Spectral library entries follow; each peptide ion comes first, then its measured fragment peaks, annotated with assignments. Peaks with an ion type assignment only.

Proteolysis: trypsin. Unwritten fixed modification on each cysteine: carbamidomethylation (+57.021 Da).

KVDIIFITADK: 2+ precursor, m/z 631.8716
101.107 95 a1
120.081 92 Imm-F
129.102 999 y1-18
130.086 98 y1-17
147.113 148 y1
173.092 18 int. TA
197.128 12 int. IT-18
200.176 41 a2
201.123 20 int. DI-28
210.159 43 b2-18
211.144 19 b2-17
215.104 10 int. VD
215.138 18 int. IT
228.171 69 b2
229.119 52 int. DI
233.165 13 int. IF-28
244.129 13 y2-18
261.160 37 int. IF
262.139 119 y2
325.186 15 b3-18
326.172 56 b3-17
328.187 13 int. VDI
333.177 77 y3
342.203 77 int. DII
343.198 86 b3
428.286 40 a4
434.224 153 y4
456.284 44 b4
541.371 13 a5
547.309 78 y5
552.337 11 b5-17
569.367 23 b5
694.375 150 y6
716.433 45 b6
807.463 117 y7
829.519 19 b7
920.541 55 y8
1035.569 234 y9
1134.628 70 y10
Match probability: 99%

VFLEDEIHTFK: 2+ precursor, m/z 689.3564
102.055 20 Imm-E
110.071 356 Imm-H
120.081 999 Imm-F
129.102 128 y1-18
130.086 110 y1-17
147.113 197 y1
215.139 112 int. LE-28
219.149 783 a2
221.104 15 int. HT-18
233.165 150 int. FL-28
239.113 80 int. HT
243.134 72 int. LE
247.144 483 b2
251.150 49 int. IH
261.160 79 int. FL
294.182 58 y2
352.197 54 int. IHT
360.227 41 b3
380.192 22 int. EIH
386.184 12 int. HTF
395.230 107 y3
481.243 67 int. EIHT
487.202 18 int. LEDE
495.221 14 int. DEIH
514.276 57 y4-18
532.287 161 y4
645.369 64 y5
889.441 179 y7
1000.464 54 y8-18
1018.487 223 y8
1113.553 40 y9-18
1131.571 253 y9
Match probability: 99%